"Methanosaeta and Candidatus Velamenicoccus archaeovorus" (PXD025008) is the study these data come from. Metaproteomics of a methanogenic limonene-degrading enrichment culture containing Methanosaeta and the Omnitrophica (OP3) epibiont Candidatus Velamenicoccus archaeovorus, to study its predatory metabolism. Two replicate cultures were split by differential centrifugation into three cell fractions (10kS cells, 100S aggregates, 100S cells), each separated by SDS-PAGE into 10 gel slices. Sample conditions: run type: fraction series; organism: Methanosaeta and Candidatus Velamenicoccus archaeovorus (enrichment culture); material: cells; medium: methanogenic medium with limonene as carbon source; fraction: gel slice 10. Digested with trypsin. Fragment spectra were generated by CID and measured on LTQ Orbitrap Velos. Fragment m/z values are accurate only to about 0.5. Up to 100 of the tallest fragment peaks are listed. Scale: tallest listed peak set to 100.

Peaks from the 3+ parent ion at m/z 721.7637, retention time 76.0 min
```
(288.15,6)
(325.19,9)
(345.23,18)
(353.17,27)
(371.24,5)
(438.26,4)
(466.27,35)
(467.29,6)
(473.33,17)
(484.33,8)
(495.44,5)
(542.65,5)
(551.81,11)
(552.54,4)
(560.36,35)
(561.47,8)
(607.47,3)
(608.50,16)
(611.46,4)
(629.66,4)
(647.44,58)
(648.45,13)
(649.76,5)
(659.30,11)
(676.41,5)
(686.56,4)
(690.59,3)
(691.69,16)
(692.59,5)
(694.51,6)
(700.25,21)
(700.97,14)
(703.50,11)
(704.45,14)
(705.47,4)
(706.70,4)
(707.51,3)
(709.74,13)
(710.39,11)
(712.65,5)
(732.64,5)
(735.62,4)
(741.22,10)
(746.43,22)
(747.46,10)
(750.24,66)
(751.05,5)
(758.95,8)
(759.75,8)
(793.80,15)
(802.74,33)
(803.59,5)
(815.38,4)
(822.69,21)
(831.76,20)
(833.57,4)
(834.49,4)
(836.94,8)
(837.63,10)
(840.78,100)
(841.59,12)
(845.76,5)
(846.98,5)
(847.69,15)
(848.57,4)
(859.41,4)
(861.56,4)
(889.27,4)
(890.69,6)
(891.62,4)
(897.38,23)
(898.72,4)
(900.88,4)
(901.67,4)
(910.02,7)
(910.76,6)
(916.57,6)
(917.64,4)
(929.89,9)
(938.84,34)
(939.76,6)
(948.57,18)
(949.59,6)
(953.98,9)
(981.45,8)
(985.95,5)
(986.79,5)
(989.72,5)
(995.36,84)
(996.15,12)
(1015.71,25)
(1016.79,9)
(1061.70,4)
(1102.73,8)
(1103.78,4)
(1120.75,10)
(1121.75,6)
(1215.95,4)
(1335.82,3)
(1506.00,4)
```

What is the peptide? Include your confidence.
- EQILPLPVVLITTVSSQGIR (99%)

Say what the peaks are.
y2: 288.15
y3: 345.23
b3-H2O: 353.17
b3: 371.24
b4-H2O: 466.27
y4: 473.33
b4: 484.33
b10^2: 551.81
y5: 560.36
y5+i: 561.47
b11^2: 608.50
y6: 647.44
y6+i: 648.45
b12^2: 659.30
b6-H2O: 676.41
b6: 694.51
b13^2: 709.74
y14^2: 735.62
y7: 746.43
y7+i: 747.46
b14-H2O^2: 750.24
b15-H2O^2: 793.80
b15^2: 802.74
y16-H2O^2: 831.76
y16^2: 840.78
b8: 890.69
b8+i: 891.62
y17^2: 897.38
b18^2: 938.84
y9: 948.57
y9+i: 949.59
y18^2: 953.98
b9: 989.72
b19^2: 995.36
y10: 1061.70
b10: 1102.73
b10+i: 1103.78
b11: 1215.95

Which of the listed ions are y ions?
y2, y3, y4, y5, y6, y7, y9, y10, y14, y16, y17 and y18.

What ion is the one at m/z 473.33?
The peak at m/z 473.33 is y4: the last 4 residues (QGIR), charge 1+.